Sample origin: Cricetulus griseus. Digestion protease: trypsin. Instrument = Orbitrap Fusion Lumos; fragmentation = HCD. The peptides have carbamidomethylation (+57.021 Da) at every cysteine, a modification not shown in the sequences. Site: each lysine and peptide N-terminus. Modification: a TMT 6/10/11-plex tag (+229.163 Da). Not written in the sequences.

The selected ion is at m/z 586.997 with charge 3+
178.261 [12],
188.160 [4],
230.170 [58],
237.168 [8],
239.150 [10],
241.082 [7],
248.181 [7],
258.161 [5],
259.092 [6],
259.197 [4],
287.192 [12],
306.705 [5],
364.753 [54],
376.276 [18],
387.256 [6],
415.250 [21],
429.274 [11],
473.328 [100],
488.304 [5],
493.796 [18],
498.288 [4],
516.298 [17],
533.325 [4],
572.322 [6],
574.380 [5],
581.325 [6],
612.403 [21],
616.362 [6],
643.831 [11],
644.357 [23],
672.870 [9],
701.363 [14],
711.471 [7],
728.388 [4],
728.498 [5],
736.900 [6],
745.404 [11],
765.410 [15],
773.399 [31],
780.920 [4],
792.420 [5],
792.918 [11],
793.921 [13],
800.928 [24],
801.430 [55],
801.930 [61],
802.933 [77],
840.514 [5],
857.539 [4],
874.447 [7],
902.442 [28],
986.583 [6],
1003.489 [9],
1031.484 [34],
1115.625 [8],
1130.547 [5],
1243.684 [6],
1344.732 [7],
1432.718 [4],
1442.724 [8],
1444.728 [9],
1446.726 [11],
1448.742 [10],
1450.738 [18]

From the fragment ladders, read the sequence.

Precursor m/z 586.997, charge 3+, neutral mass 1757.969 Da.

y ions read from the C-terminal end; the starting point is water plus a proton (19.018):
y1 376.276: +357.258 = K(+229.16)
y2 473.328: +97.052 = P
y4 728.498: +255.170 = possibly R + V (order not shown)
y5 857.539: +129.041 = E
y6 986.583: +129.044 = E
y7 1115.625: +129.042 = E
y8 1243.684: +128.059 = Q
y9 1344.732: +101.048 = T
The whole peptide (MH+) lies 414.24 above the last y ion, matching possibly A + N, or G + Q, after taking off the terminal +229.16 (order not shown)

b-ion ladder, read starting at the N-terminus, from a single proton (1.007):
b1 287.192: +286.185 = G with the terminal +229.16
b2 415.250: +128.058 = Q
b3 516.298: +101.048 = T
b4 644.357: +128.059 = Q
b5 773.399: +129.042 = E
b6 902.442: +129.043 = E
b7 1031.484: +129.042 = E
b8 1130.547: +99.063 = V
Last b ion to whole peptide (MH+, less water): 610.42 = an open gap

Across the two ladders, b 1130.547 to the complement of y 473.328: 156.11 = R

So the match is GQTQEEEVRPK, and its mass works out to 1757.968 Da.

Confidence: 0.99
Explained peaks:
376.276,y_1 +K
473.328,y_2 +P
237.168,y_2 2+
728.498,y_4 +VR
364.753,y_4 2+
857.539,y_5 +E
429.274,y_5 2+
986.583,y_6 +E
493.796,y_6 2+
1115.625,y_7 +E
1243.684,y_8 +Q
1344.732,y_9 +T
672.870,y_9 2+
736.900,y_10 2+ +Q
287.192,b_1 +G
415.250,b_2 +Q
516.298,b_3 +T
644.357,b_4 +Q
773.399,b_5 +E
902.442,b_6 +E
1031.484,b_7 +E
1130.547,b_8 +V
643.831,b_9 2+ +R
612.403,y_3-NH3
306.705,y_3-NH3 2+
711.471,y_4-NH3
840.514,y_5-NH3
728.388,y_10-NH3 2+
498.288,b_3-H2O
259.197,a_1
387.256,a_2
488.304,a_3
616.362,a_4
745.404,a_5
874.447,a_6
1003.489,a_7
581.325,p-NH3 3+
241.082,EE-H2O internal
259.092,EE internal
230.170,intact tag